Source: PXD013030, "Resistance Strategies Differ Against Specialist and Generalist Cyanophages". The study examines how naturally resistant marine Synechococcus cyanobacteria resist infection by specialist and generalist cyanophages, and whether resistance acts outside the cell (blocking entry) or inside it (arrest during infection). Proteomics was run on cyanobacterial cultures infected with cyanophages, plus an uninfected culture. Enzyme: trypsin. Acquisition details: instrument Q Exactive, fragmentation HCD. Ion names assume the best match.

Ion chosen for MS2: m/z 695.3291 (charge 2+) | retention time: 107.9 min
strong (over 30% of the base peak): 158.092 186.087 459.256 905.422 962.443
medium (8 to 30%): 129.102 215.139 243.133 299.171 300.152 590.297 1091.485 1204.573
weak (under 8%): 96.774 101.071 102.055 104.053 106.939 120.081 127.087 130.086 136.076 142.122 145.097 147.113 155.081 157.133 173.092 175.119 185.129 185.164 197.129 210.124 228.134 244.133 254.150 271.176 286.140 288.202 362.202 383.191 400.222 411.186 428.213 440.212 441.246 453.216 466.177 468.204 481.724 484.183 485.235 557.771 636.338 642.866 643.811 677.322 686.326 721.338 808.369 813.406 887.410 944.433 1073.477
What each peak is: 147.11 y1 +K; 362.20 y4 +GGT; 459.26 y5 +P; 590.30 y6 +M; 721.34 y7 +M; 808.37 y8 +S; 905.42 y9 +P; 453.22 y9++; 962.44 y10 +G; 481.72 y10++; 1091.49 y11 +E; 1204.57 y12 +L; 186.09 b2 +[+57.0215]-GA; 299.17 b3 +L; 428.21 b4 +E; 485.24 b5 +G; 129.10 y1-H2O; 130.09 y1-NH3; 441.25 y5-H2O; 887.41 y9-H2O; 944.43 y10-H2O; 1073.48 y11-H2O; 158.09 a2; 271.18 a3; 400.22 a4; 686.33 precursor-H2O++; 127.09 int. GP-CO; 155.08 int. GP; 157.13 int. AL-CO; 185.13 int. AL; 215.14 int. LE-CO; 243.13 int. LE; 102.06 Imm-E; 104.05 Imm-M
Call: [+57.0215]-GALEGPSMMPGGTK
Match probability: 0.60
Other contenders: anything else (0.40)